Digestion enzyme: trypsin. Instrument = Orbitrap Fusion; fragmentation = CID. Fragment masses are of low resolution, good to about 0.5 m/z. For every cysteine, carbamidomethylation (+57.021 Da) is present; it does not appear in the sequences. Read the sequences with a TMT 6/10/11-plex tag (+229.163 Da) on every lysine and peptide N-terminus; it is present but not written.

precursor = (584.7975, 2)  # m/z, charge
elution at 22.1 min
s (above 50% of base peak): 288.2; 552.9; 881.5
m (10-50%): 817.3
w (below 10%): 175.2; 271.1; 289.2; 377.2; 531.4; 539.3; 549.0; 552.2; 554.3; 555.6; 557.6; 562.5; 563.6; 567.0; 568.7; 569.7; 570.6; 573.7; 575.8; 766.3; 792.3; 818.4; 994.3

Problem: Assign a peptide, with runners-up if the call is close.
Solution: {"M[Oxidation]PYEDIR": "very high, 98%"}

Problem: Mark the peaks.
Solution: [(175.2, "y1"), (288.2, "y2"), (377.2, "b1"), (575.8, "p-H2O++"), (766.3, "b4"), (792.3, "y6"), (881.5, "b5")]

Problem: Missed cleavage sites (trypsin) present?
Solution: Count: 0.